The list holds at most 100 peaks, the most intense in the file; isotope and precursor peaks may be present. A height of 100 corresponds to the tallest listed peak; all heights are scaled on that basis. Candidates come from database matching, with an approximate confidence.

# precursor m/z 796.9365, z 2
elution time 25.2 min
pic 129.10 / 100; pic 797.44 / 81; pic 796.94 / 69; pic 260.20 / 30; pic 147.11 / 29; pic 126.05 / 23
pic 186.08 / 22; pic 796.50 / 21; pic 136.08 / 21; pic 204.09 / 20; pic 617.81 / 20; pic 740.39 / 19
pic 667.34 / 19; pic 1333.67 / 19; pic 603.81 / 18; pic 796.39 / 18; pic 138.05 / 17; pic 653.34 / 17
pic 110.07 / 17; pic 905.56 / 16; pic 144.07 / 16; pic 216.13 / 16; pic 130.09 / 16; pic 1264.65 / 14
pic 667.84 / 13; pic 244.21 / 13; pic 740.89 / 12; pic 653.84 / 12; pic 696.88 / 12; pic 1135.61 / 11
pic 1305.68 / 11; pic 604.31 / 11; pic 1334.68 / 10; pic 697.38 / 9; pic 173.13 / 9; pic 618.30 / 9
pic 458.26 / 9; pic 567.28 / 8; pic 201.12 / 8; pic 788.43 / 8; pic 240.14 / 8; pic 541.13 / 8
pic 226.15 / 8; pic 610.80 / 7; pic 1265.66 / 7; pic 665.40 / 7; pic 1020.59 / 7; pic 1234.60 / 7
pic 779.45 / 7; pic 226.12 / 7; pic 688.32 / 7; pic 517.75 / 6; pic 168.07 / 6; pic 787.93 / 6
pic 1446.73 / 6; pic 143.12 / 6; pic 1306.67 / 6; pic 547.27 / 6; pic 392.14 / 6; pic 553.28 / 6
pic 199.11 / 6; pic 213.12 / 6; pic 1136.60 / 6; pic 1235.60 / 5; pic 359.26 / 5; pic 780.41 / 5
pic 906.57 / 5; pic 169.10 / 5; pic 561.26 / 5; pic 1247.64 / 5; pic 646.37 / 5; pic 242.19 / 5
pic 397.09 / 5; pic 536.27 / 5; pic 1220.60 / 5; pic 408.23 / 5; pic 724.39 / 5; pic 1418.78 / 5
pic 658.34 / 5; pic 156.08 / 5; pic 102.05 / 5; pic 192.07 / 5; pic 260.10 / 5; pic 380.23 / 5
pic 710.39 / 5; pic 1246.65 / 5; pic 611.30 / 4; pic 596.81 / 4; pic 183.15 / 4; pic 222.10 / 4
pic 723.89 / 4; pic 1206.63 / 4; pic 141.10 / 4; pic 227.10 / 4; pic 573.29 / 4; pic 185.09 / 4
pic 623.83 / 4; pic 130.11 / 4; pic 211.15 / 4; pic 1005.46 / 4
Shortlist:
#1 LSKEDDVRQYVIK	99%
Chemical formula: C70H117N19O23
Intensity explained: 59%
Bonds covered: 10 of 12
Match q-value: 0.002
Protein: Small ribosomal subunit protein eS6 (LOC103506970, A0A3Q0INC1)
Protein positions: 85-97
Species: Diaphorina citri
Neutral mass: 1591.858 Da
Fragment ions:
  147.11 y1
  260.20 y2
  359.26 y3
  905.56 y7
  1020.59 y8
  1135.61 y9
  1264.65 y10
  696.88 y11^2+
  740.39 y12^2+
  201.12 b2
  458.26 b4
  573.29 b5
  688.32 b6
  536.27 b9^2+
  1234.60 b10
  617.81 b10^2+
  1333.67 b11
  667.34 b11^2+
  723.89 b12^2+
  129.10 y1-H2O
  130.09 y1-NH3
  242.19 y2-H2O
  1246.65 y10-H2O
  1247.64 y10-NH3
  623.83 y10-H2O^2+
  658.34 b11-H2O^2+
  173.13 a2
  1305.68 a11
  787.93 precursor-H2O^2+
  796.94 precursor^2+
  102.05 imm E
  136.08 imm Y
  130.11 y1-H2O isotope
  667.84 b11^2+ isotope
  697.38 y11^2+ isotope
  724.39 b12^2+ isotope
  740.89 y12^2+ isotope
  788.43 precursor-H2O^2+ isotope
  797.44 precursor^2+ isotope
  906.57 y7 isotope
  1235.60 b10 isotope
  1265.66 y10 isotope
  1306.67 a11 isotope
  1334.68 b11 isotope

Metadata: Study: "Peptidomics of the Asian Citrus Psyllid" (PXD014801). Material from Diaphorina citri was analysed. Digestion enzyme: none used. What were the spectra measured on? Orbitrap Fusion Lumos.